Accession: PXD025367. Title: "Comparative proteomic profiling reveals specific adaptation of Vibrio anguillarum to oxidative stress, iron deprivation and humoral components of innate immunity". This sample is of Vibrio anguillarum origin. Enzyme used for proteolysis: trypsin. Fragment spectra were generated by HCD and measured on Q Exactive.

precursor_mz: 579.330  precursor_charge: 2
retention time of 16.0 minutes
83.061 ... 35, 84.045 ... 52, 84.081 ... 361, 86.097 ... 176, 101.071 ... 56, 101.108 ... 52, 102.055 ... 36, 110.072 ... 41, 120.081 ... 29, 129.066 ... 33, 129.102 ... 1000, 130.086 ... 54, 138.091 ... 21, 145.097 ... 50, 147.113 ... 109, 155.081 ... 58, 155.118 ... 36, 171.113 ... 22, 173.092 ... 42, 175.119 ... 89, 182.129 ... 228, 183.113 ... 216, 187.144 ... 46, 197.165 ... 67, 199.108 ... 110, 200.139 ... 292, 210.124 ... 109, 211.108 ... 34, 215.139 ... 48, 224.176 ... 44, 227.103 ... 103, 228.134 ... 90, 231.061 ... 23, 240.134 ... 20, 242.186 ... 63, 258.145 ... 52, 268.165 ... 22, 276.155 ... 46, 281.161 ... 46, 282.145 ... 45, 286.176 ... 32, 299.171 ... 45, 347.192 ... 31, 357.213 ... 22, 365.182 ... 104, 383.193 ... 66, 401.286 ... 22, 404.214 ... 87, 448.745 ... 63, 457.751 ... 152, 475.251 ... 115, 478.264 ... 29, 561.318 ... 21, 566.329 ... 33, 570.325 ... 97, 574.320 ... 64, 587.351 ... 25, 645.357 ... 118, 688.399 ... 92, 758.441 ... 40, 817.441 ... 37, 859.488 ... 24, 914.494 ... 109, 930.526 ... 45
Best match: QVATLAVAGAEK - 0.99
Modifications: none | Calculated monoisotopic mass: 1156.6452 Da | Cleavages seen: 10 of 11 | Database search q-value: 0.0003 | Source protein: ATP synthase subunit b (atpF, A0A191W7F2) | Protein positions: 123-134 | Organism: Vibrio anguillarum | Measured neutral mass: 1156.645 Da | Order not shown by the fragments: Q1-V2
Explained peaks:
m/z 84.045: imm. E-H2O
m/z 84.081: imm. K-NH3
m/z 86.097: imm. L/I
m/z 101.071: a1+
m/z 101.108: imm. K
m/z 102.055: imm. E
m/z 129.102: y1-H2O+
m/z 130.086: y1-NH3+
m/z 147.113: y1+
m/z 200.139: a2+
m/z 210.124: b2-H2O+
m/z 211.108: b2-NH3+
m/z 228.134: b2+
m/z 258.145: y2-H2O+
m/z 268.165: internal ATL-H2O
m/z 276.155: y2+
m/z 281.161: b3-H2O+
m/z 282.145: b3-NH3+
m/z 286.176: internal ATL
m/z 299.171: b3+
m/z 347.192: y3+
m/z 357.213: internal ATLA
m/z 383.193: b4-NH3+
m/z 404.214: y4+
m/z 475.251: y5+
m/z 566.329: b6-H2O+
m/z 570.325: p-H2O++
m/z 574.320: y6+
m/z 645.357: y7+
m/z 758.441: y8+
m/z 859.488: y9+
m/z 930.526: y10+
Probably co-isolated: KLPETGELIR (2+), giving y1+ 175.119, b2+ 242.186, y3+ 401.286, y5+ 587.351, y6+ 688.399, y7+ 817.441, y8+ 914.494